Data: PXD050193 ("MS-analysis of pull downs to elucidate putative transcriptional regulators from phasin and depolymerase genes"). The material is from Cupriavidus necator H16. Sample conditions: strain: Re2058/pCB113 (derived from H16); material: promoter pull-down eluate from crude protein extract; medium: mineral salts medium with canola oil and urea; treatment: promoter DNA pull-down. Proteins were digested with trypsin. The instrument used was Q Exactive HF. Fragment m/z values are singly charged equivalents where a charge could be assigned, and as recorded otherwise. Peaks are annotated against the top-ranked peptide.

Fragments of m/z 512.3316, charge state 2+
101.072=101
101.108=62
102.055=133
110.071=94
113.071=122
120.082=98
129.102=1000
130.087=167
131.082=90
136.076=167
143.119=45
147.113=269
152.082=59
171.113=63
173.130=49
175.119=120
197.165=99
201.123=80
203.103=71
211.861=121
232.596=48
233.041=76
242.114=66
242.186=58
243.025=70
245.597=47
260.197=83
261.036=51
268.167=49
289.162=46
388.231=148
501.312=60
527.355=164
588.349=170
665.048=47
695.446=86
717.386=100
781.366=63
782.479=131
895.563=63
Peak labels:
a1+ 101.108
y1-H2O+ 129.102
y1-NH3+ 130.087
y1+ 147.113
b2+ 242.186
y2+ 260.197
internal PLG 268.167
y5+ 527.355
y7+ 695.446
y8+ 782.479
y9+ 895.563
Interpretation: KLSPAPLGIK
Estimated confidence: 99%
Other possibilities: none close
Calculated monoisotopic mass: 1022.6488 Da
Explained intensity: 46%
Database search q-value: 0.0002
Species: Cupriavidus necator
Observed mass: 1022.649 Da
Stretches of unproven order: P4-A5, P6-G8